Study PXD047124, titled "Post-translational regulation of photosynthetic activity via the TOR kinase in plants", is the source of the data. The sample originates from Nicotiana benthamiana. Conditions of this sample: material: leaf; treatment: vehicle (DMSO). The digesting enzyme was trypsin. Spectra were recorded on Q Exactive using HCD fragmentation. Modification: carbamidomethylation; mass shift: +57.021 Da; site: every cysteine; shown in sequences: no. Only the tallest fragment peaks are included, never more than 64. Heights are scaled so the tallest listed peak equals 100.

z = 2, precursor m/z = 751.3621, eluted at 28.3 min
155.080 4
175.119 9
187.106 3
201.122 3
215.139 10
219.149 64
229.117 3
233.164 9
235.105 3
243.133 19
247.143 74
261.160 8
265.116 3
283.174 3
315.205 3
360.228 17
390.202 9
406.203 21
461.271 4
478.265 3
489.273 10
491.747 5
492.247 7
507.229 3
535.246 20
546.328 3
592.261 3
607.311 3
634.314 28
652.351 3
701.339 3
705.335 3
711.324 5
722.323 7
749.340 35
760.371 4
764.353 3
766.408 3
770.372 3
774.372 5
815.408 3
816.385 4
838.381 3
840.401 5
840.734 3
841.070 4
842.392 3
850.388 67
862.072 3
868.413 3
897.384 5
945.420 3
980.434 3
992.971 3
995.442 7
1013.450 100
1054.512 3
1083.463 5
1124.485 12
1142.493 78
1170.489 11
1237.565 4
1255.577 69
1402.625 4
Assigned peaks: y1 +R 175.12, y4 +GSS 406.20, y5 +E 535.25, y6 +V 634.31, y7 +D 749.34, y8 +T 850.39, y9 +Y 1013.45, y9 2+ 507.23, y10 +E 1142.49, y11 +L 1255.58, b2 +VF 247.14, b3 +L 360.23, b4 +E 489.27, b7 +YTD 868.41, y9-H2O 995.44, y10-H2O 1124.49, y11-H2O 1237.57, a2 219.15, internal VE-CO 201.12, internal LE-CO 215.14, internal VE 229.12, internal FL-CO 233.16, internal LE 243.13, internal FL 261.16, internal YT 265.12, internal FLE 390.20
Possible sequences:
* VFLEYTDVEGSSR 0.99
Modifications: none
Precursor error: +0.0 ppm
Explained intensity: 83%
Residues whose order the peaks leave open: V1-F2, G10-S12